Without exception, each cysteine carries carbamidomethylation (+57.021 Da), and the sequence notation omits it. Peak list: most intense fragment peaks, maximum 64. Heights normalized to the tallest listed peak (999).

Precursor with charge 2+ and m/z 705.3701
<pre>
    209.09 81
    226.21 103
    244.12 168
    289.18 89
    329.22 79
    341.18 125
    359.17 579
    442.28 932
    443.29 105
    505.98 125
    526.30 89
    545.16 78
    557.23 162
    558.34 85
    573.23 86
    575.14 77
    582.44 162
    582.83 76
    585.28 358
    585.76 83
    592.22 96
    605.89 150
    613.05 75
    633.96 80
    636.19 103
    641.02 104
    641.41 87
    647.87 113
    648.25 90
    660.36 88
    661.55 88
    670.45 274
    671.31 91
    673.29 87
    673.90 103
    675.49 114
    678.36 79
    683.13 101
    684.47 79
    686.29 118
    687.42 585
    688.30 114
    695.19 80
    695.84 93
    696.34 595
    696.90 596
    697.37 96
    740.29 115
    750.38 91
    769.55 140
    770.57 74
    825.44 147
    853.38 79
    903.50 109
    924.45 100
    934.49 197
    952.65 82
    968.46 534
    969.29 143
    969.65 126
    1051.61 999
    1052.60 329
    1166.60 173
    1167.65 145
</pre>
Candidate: DKDPNAVIDLGPR 99%
Mods: none | Formula: C60H100N18O21 | Precursor error: -3.8 ppm | Matched intensity: 55% | Cleavages seen: 8 of 12 | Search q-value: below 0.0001 | Neutral mass: 1408.726 Da
What each peak is: 226.21 [b2-H2O], 244.12 [b2], 329.22 [y3], 341.18 [b3-H2O], 359.17 [b3], 442.28 [y4], 443.29 [y4+i], 526.30 [y10^2], 557.23 [y5], 641.41 [b6], 647.87 [y12^2], 670.45 [y6], 671.31 [y6+i], 696.34 [precursor-H2O^2], 740.29 [b7], 769.55 [y7], 770.57 [y7+i], 825.44 [a8], 853.38 [b8], 968.46 [b9], 969.29 [b9+i], 1051.61 [y10], 1052.60 [y10+i], 1166.60 [y11], 1167.65 [y11+i]

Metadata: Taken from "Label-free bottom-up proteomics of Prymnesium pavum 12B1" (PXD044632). The sample was prepared from Prymnesium parvum. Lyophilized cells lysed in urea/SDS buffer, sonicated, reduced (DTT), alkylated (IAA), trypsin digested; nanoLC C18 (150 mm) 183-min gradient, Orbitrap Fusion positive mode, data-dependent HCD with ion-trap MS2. The sample: strain: 12B1; material: lyophilized cell pellet; extract: tryptic peptides (urea/SDS lysate). Digestion was done with trypsin. Acquisition: CID on Orbitrap Fusion. Low-resolution MS/MS; allow 0.5 m/z on fragment masses.